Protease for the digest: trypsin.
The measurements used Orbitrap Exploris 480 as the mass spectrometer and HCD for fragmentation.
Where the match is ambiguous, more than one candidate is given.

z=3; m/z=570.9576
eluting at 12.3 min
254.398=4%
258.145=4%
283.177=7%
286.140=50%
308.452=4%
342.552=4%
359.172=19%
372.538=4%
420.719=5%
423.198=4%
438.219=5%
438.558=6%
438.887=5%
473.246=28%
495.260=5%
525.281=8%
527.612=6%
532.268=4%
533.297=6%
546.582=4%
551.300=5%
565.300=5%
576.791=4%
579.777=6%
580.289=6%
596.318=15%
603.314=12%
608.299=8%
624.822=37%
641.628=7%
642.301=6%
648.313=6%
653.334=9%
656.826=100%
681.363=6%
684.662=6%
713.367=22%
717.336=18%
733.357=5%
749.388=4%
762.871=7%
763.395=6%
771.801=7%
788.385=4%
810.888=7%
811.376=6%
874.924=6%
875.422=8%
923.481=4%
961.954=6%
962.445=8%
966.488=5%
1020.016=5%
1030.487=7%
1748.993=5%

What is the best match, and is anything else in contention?
GEVLPGKGGQAPM[Oxidation]PSNR
Conf.: near certain

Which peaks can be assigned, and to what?
y13++ = 656.826 | b3 = 286.140 | y13-CH4SO++ = 624.822 | y4 = 473.246 | y14++ = 713.367 | y6++ = 359.172 | y6 = 717.336 | y6-CH4SO = 653.334 | PGKGGQ internal = 525.281 | y12++ = 608.299 | y10 = 1030.487 | PGK internal = 283.177 | y13-NH3++ = 648.313 | a3 = 258.145